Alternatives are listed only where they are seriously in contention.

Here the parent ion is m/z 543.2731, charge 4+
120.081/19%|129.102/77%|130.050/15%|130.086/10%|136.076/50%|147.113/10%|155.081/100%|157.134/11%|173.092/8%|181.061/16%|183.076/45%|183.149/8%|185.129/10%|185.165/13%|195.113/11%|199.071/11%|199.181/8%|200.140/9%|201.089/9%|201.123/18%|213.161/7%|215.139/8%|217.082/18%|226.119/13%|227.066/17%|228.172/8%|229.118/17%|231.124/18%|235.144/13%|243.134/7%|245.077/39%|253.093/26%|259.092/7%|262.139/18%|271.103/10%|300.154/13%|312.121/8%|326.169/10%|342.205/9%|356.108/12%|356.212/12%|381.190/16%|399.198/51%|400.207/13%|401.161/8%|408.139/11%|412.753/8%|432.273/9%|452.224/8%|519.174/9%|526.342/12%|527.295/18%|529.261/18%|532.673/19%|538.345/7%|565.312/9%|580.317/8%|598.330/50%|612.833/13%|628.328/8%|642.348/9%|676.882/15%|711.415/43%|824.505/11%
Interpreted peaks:
129.10,y1-H2O
130.09,y1-NH3
136.08,immonium Y
147.11,y1
155.08,a2
157.13,LA-CO internal
173.09,AE-CO internal
183.08,b2
185.13,LA internal
200.14,KA internal
201.09,AE internal
215.14,EI-CO internal
217.08,ED-CO internal
227.07,ED-H2O internal
228.17,VK internal
243.13,EI internal
245.08,ED internal
253.09,HD internal
259.09,EE internal
262.14,y2
312.12,b3
356.21,y6++
381.19,y3-H2O
399.20,y3
408.14,DEY internal
412.75,y7++
452.22,AKHD internal
527.30,y4
580.32,y5-H2O
598.33,y5
612.83,y11++
676.88,y12++
711.42,y6
824.51,y7
Ranking:
* (-17.03)-QAEDEYVKAAEEILAKHDK: confident, 99%
Monoisotopic mass: 2169.0590 Da | Precursor error: +2.0 ppm | Share of listed intensity explained: 68% | Backbone bonds with an ion: 11 of 18 | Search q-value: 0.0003 | Protein: ACB domain-containing protein (AA0117_g725, A0A177DVP9) | Position in protein: 80-98 | Stretches of unproven order: Q1-A2, D4-V7, A9-E12

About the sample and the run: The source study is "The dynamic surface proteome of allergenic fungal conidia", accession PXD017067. Sample details: organism: Alternaria alternata; material: resting conidia. The enzyme used for digestion was trypsin. Acquisition was done on Q Exactive.